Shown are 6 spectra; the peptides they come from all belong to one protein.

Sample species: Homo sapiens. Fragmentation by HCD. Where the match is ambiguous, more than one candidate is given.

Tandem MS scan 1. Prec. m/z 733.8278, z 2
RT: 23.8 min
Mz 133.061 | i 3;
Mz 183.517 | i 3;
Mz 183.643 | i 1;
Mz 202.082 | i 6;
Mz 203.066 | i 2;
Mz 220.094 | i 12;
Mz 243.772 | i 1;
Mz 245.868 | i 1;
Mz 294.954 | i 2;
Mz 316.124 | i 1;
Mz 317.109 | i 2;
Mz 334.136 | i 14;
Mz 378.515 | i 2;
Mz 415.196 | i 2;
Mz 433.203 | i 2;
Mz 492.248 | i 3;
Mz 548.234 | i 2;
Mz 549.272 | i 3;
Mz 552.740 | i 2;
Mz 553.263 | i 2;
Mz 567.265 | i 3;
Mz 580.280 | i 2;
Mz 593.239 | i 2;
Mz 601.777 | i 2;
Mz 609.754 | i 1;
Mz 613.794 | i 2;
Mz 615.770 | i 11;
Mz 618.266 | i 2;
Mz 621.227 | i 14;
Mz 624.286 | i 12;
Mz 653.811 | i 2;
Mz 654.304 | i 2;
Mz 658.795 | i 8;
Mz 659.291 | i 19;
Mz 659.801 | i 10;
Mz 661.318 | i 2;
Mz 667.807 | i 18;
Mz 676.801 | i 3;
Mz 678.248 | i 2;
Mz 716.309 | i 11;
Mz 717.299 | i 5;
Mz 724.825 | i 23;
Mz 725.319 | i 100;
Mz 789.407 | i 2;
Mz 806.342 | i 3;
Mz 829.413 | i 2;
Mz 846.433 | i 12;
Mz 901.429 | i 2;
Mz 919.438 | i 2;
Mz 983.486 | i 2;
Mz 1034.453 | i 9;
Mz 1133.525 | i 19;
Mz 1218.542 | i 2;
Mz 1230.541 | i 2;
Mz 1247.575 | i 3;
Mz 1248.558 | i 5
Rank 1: (pyro)-QEENHGKLDVNSN
Certainty: 99%
Also possible: none
Fragment ions: 725.319 is parent-17^2+ | 724.825 is parent-18^2+ | 1133.525 is b_10 | 659.291 is b_12-17^2+ | 667.807 is b_12^2+ | 334.136 is y_3 | 621.227 is b_5 | 220.094 is y_2 | 846.433 is y_8 | 624.286 is b_11^2+ | 615.770 is b_11-17^2+ | 1034.453 is b_9 | 658.795 is b_12-18^2+ | 202.082 is y_2-18 | 567.265 is b_10^2+ | 1247.575 is b_11 | 492.248 is y_9^2+ | 133.061 is y_1 | 806.342 is b_7 | 549.272 is y_10^2+ | 661.318 is y_6 | 433.203 is y_4 | 919.438 is b_8 | 678.248 is b_6 | 415.196 is y_4-18 | 829.413 is y_8-17 | 789.407 is y_7 | 613.794 is y_11^2+ | 317.109 is y_3-17 | 1230.541 is b_11-17 | 983.486 is y_9 | 548.234 is y_5 | 901.429 is b_8-18 | 203.066 is y_2-17 | 316.124 is y_3-18

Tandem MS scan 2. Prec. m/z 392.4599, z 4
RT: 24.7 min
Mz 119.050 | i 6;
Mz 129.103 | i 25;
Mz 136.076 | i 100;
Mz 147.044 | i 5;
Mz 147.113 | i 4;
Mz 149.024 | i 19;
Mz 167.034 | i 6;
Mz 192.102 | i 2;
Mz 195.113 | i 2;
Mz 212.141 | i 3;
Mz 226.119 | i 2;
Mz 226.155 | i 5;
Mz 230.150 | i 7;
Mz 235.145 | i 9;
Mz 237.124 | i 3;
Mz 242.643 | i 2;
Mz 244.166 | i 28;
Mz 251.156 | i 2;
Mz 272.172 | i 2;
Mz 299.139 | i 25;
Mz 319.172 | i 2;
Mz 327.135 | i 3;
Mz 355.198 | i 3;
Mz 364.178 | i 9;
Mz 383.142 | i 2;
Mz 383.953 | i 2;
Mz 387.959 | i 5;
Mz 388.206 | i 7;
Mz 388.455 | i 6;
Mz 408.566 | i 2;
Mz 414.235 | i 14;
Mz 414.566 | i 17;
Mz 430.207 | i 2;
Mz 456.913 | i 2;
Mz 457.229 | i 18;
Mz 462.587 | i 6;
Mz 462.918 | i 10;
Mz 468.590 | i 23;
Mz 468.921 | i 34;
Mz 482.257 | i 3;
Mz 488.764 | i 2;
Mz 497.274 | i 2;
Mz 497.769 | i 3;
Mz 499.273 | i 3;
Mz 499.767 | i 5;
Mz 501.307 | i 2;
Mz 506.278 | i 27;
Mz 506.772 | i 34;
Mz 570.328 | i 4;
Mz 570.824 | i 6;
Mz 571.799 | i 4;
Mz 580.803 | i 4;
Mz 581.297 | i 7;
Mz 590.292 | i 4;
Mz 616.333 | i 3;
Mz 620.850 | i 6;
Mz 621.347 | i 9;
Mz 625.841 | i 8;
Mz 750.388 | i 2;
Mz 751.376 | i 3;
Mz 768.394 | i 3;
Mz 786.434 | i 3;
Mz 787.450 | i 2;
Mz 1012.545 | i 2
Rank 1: YYTKPQGLDKEPK
Certainty: 99%
Also possible: none
Fragment ions: 136.076 is imm(Y) | 468.921 is y_12^3+ M+1 | 244.166 is y_2 | 506.278 is y_9^2+ | 299.139 is a_2 | 129.103 is y_1-18 | 468.590 is y_12^3+ | 414.566 is y_11^3+ M+1 | 414.235 is y_11^3+ | 621.347 is y_11^2+ M+1 | 388.206 is parent-17^4+ | 230.150 is internal TK | 388.455 is parent-17^4+ M+1 | 620.850 is y_11^2+ | 387.959 is parent-18^4+ | 226.155 is y_2-18 | 147.113 is y_1 | 570.328 is y_10^2+ | 786.434 is y_7 | 355.198 is y_3-18 | 327.135 is b_2 | 616.333 is y_5 | 212.141 is internal TK-18 | 497.769 is y_9-17^2+ | 501.307 is y_4 | 226.119 is internal PQ | 251.156 is y_4^2+ | 497.274 is y_9-18^2+ | 242.643 is y_4-17^2+

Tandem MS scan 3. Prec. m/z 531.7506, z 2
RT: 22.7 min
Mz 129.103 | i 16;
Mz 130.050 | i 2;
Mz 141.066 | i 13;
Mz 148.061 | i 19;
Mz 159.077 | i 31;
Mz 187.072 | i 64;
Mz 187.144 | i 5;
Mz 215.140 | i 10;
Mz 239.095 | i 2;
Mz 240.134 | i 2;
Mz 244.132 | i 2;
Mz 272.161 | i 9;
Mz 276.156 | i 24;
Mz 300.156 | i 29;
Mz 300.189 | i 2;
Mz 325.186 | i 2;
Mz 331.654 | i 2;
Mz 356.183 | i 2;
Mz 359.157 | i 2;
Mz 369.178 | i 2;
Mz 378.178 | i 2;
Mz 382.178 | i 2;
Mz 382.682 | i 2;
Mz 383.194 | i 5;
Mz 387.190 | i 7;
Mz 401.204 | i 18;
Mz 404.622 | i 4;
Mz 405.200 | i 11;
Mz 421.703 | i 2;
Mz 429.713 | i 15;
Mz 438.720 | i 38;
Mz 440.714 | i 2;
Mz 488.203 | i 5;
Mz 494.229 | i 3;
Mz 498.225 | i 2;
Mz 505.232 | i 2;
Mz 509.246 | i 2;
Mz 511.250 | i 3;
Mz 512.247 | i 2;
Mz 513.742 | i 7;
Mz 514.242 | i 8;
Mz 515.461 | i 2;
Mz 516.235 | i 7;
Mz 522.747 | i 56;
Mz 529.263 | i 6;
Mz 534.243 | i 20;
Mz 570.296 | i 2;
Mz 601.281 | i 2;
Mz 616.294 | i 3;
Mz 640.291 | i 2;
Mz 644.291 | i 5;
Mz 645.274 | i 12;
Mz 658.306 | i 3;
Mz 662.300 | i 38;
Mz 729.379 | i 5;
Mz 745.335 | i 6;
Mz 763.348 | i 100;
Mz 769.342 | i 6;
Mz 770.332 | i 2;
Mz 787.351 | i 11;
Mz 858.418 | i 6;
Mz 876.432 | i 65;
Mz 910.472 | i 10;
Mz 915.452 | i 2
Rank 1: GELTQEEKE
Certainty: 99%
Also possible: none
Fragment ions: 763.348 is y_6 | 876.432 is y_7 | 187.072 is b_2 | 522.747 is parent-18^2+ | 438.720 is y_7^2+ | 662.300 is y_5 | 159.077 is a_2 | 300.156 is b_3 | 276.156 is y_2 | 534.243 is y_4 | 148.061 is y_1 | 401.204 is b_4 | 429.713 is y_7-18^2+ | 645.274 is y_5-17 | 405.200 is y_3 | 787.351 is b_7 | 215.140 is internal LT | 272.161 is a_3 | 387.190 is y_3-18 | 516.235 is y_4-18 | 858.418 is y_7-18 | 745.335 is y_6-18 | 529.263 is b_5 | 769.342 is b_7-18 | 644.291 is y_5-18 | 488.203 is internal TQEE | 383.194 is b_4-18 | 187.144 is internal LT-28 | 511.250 is b_5-18 | 658.306 is b_6 | 640.291 is b_6-18 | 915.452 is b_8 | 130.050 is y_1-18 | 331.654 is y_5^2+ | 382.178 is y_6^2+ | 359.157 is internal TQE

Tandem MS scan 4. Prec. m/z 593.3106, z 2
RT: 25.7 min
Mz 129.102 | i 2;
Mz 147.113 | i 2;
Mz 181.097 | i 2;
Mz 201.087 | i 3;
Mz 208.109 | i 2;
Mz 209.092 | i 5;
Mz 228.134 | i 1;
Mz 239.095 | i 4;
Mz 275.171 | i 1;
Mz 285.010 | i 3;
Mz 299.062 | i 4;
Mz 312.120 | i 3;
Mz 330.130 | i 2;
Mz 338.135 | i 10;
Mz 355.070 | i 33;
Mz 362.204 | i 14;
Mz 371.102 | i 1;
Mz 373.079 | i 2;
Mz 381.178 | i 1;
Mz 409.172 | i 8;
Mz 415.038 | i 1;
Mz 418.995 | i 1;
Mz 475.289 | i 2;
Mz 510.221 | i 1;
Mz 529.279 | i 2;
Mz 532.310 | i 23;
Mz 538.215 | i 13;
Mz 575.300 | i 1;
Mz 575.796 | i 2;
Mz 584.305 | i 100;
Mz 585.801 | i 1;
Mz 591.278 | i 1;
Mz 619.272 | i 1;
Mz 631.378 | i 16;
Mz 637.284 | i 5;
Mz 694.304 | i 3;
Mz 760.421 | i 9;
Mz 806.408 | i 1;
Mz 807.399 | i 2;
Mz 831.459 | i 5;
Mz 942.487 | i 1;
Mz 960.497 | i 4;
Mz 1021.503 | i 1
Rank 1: QPEAEVGISQK
Certainty: 99%
Also possible: none
Fragment ions: 584.305 is parent-18^2+ | 532.310 is y_5 | 631.378 is y_6 | 362.204 is y_3 | 538.215 is b_5-17 | 338.135 is b_3-17 | 760.421 is y_7 | 409.172 is b_4-17 | 209.092 is b_2-17 | 637.284 is b_6-17 | 831.459 is y_8 | 960.497 is y_9 | 694.304 is b_7-17 | 201.087 is internal EA | 312.120 is internal EAE-18 | 147.113 is y_1 | 208.109 is b_2-18 | 475.289 is y_4 | 529.279 is y_10^2+ | 129.102 is y_1-18 | 330.130 is internal EAE | 942.487 is y_9-18 | 806.408 is b_8-18 | 1021.503 is b_10-18 | 275.171 is y_2

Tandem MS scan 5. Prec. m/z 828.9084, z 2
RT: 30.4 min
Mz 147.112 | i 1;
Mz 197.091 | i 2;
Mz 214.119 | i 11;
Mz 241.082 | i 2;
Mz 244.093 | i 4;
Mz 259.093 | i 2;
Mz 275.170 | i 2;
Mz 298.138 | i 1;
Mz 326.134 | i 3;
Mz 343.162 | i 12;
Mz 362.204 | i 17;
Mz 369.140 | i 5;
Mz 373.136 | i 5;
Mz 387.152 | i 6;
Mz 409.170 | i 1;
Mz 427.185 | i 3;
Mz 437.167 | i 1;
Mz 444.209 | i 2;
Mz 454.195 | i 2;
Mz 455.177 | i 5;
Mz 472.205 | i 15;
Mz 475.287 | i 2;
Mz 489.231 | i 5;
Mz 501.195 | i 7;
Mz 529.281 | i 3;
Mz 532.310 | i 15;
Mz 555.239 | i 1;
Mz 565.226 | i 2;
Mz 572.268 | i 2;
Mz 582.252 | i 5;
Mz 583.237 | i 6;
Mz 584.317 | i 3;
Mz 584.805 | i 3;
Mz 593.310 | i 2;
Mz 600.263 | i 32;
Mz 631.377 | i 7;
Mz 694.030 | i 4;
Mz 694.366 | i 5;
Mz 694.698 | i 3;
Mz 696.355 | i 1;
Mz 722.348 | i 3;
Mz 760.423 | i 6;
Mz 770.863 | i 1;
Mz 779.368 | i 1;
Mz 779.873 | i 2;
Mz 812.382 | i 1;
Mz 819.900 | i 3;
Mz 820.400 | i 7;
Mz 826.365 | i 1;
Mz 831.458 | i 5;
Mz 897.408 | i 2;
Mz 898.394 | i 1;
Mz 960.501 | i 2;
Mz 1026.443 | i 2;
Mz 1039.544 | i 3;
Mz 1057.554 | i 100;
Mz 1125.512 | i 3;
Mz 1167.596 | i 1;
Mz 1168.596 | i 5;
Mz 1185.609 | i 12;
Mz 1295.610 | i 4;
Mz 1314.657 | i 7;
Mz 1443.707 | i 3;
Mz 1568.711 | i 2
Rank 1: VNEEQPEAEVGISQK
Certainty: 99%
Also possible: none
Fragment ions: 1057.554 is y_10 | 600.263 is b_5 | 362.204 is y_3 | 532.310 is y_5 | 472.205 is b_4 | 343.162 is b_3 | 1185.609 is y_11 | 214.119 is b_2 | 501.195 is internal NEEQ | 820.400 is parent-17^2+ | 631.377 is y_6 | 1314.657 is y_12 | 583.237 is b_5-17 | 760.423 is y_7 | 387.152 is internal EEQ | 831.458 is y_8 | 1168.596 is y_11-17 | 455.177 is b_4-17 | 582.252 is b_5-18 | 373.136 is internal NEE | 369.140 is internal EEQ-18 | 244.093 is internal NE | 1295.610 is b_12 | 529.281 is y_10^2+ | 1125.512 is b_10 | 819.900 is parent-18^2+ | 1443.707 is y_13 | 427.185 is internal PEAE | 722.348 is y_13^2+ | 326.134 is b_3-17 | 1039.544 is y_10-18 | 584.805 is y_11-17^2+ | 960.501 is y_9 | 1026.443 is b_9 | 259.093 is internal EE | 241.082 is internal EE-18 | 454.195 is b_4-18 | 572.268 is a_5 | 444.209 is a_4 | 897.408 is b_8 | 275.170 is y_2 | 593.310 is y_11^2+ | 197.091 is b_2-17 | 475.287 is y_4 | 779.873 is y_14^2+ M+1 | 826.365 is b_7 | 147.112 is y_1 | 1167.596 is y_11-18 | 770.863 is y_14-17^2+ | 779.368 is y_14^2+ | 298.138 is internal PEA

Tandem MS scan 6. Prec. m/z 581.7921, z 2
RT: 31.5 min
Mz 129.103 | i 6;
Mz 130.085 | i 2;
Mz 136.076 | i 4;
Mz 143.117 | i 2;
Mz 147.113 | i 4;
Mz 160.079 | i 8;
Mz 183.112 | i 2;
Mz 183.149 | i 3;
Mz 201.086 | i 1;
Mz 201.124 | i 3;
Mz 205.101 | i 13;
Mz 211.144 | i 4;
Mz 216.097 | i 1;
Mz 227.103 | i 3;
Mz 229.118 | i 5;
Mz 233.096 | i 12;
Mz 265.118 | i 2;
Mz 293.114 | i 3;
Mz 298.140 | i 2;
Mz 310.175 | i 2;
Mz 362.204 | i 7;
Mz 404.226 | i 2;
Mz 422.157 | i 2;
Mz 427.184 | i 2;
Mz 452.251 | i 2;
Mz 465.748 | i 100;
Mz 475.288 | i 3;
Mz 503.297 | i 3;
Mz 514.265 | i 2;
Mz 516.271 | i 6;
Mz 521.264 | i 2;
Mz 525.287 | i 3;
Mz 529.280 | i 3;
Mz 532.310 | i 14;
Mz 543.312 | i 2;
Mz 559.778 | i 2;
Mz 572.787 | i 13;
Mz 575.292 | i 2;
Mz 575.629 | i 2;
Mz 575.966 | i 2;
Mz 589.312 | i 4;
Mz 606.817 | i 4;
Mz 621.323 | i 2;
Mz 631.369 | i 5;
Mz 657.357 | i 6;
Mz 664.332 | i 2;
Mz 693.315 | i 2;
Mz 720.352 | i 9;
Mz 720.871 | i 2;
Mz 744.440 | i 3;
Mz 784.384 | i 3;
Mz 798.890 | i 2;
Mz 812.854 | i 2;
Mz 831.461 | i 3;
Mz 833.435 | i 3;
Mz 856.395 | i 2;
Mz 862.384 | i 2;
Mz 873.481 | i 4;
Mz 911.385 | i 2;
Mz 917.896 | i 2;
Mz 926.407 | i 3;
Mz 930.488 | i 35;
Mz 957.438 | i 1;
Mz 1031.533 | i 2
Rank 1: MTPLMHAAYK
Certainty: 99%
Also possible: none
Fragment ions: 465.748 is y_8^2+ | 930.488 is y_8 | 572.787 is parent-18^2+ | 205.101 is a_2 | 233.096 is b_2 | 720.352 is y_6 | 516.271 is y_9^2+ | 129.103 is y_1-18 | 589.312 is y_5 | 147.113 is y_1 | 136.076 is imm(Y) | 211.144 is internal PL | 833.435 is y_7 | 183.149 is internal PL-28 | 452.251 is y_4 | 130.085 is y_1-17 | 621.323 is internal PLMHAA | 310.175 is y_2 | 1031.533 is y_9

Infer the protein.
Ankyrin repeat and MYND domain-containing protein 2 (ANKMY2, Q8IV38).

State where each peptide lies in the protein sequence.
GELTQEEKE (7-15), MTPLMHAAYK (47-56), YYTKPQGLDKEPK (143-155), QEENHGKLDVNSN (377-389), VNEEQPEAEVGISQK (391-405), QPEAEVGISQK (395-405).

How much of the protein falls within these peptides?
60 of 441 amino acid residues (14%).